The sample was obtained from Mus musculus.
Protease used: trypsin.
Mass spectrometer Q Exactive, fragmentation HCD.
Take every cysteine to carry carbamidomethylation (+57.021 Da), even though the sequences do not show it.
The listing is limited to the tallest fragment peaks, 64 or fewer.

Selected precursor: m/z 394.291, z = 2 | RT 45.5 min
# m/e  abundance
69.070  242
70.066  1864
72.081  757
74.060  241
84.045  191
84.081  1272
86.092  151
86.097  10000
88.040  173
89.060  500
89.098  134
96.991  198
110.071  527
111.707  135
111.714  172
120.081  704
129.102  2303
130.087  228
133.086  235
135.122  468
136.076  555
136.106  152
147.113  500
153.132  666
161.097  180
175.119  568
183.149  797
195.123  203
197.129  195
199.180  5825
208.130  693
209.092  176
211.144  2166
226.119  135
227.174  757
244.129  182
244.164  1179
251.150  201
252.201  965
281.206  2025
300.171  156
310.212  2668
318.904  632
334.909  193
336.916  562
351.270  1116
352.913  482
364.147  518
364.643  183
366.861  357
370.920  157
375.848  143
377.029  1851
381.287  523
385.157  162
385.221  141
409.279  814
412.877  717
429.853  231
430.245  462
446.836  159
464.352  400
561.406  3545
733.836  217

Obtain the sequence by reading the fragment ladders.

The 2+ precursor ion, m/z 394.291, has neutral mass 786.567 Da.

Beginning at water plus a proton (19.018), read the y ions from the C-terminus:
y1 153.132: +134.114 = K(+6.02)
y2 252.201: +99.069 = V
y3 351.270: +99.069 = V
y4 464.352: +113.082 = L/I
y5 561.406: +97.054 = P
Remaining mass between the last y ion and MH+: 226.17 = perhaps L/I + L/I

The steps fix <226.17>PLVVK[Label:13C(6)], where a mass stands for residues that they leave open. L is written for L/I.

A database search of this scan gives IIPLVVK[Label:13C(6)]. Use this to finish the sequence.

Gap 226.17 -> II (226.168)
Calculated mass 786.567 Da; observed 786.567 Da.

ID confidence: 0.98
Peak annotations: immonium P 70.07, immonium V 72.08, immonium L/I 86.10, y_1-H2O 135.12, y_1-NH3 136.11, y_1 153.13, int IP-CO 183.15, a_2 199.18, int IP 211.14, b_2 227.17, y_2 252.20, y_5²⁺ 281.21, int PLV 310.21, y_3 351.27, int PLVV 409.28, y_4 464.35, y_5 561.41